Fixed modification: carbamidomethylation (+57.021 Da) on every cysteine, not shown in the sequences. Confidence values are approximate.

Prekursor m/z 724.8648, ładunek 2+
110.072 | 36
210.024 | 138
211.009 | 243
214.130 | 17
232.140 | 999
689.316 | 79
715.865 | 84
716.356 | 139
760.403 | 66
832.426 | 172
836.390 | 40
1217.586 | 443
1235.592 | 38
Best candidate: GRAGTGLFPTGSDGR (0.90)
Mods: none
Elemental formula: C60H97N21O21
Calculated monoisotopic mass: 1447.7168 Da
Error: -1.2 ppm
Share of listed intensity explained: 76%
Backbone bonds with an ion: 4 of 14
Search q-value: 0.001
Organism: Pseudomonas putida
Precursor neutral mass: 1447.715 Da
Peak assignments: b2 = 214.130, y2 = 232.140, y7 = 689.316, p-H2O(2+) = 715.865, p-NH3(2+) = 716.356, b8 = 760.403, y8 = 836.390, b13 = 1217.586, y13 = 1235.592

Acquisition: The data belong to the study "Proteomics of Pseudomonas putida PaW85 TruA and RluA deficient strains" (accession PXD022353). The sample was prepared from Pseudomonas putida KT2440. The study asks how loss of the tRNA pseudouridine synthases TruA or RluA changes the proteome of Pseudomonas putida, in relation to an elevated mutation frequency. Wild-type, truA deletion and rluA deletion strains were grown in three independent cultures each to mid-log phase and compared by label-free whole-cell proteomics. Sample details: strain: PaW85 (KT2440 isogenic); material: whole cells; genotype: rluA deletion; medium: M9 glucose + casamino acids; time: mid-log phase. The protease here was trypsin. Source instrument: LTQ Orbitrap XL.